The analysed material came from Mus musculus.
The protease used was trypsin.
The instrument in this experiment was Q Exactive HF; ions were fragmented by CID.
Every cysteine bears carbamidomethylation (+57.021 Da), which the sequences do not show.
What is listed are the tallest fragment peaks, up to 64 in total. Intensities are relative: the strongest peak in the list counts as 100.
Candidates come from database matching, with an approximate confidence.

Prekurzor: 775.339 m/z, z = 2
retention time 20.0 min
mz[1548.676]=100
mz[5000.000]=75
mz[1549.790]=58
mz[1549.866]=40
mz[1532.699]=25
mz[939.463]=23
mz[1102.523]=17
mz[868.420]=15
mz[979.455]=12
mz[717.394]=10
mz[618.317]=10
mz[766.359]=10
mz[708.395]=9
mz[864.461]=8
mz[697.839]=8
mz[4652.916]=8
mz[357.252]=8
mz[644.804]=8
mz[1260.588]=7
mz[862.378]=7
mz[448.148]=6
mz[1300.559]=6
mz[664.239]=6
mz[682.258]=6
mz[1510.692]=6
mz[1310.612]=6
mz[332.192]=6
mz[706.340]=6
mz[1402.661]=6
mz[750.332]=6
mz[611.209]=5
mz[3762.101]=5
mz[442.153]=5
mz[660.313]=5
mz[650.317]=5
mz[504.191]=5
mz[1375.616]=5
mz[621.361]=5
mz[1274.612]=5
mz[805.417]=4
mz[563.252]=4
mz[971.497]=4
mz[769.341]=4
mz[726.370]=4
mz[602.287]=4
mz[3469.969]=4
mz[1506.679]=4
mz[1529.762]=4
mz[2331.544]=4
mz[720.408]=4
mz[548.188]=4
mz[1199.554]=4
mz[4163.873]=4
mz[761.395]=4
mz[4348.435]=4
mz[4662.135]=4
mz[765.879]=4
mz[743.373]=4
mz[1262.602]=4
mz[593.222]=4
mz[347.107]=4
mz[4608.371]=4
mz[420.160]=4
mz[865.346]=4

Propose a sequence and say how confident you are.
[+43.0058]-MDGTYACSYTPLK [0.85]

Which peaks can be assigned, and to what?
939.46 = y8; 1102.52 = y9; 868.42 = y7; 708.40 = y6; 357.25 = y3; 1260.59 = y11; 448.15 = b4; 664.24 = b6-H2O; 682.26 = b6; 611.21 = b5; 1375.62 = y12; 621.36 = y5; 602.29 = y10++; 347.11 = b3

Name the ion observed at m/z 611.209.
The m/z 611.209 peak is b5, meaning the first 5 residues (MDGTY), charge 1+.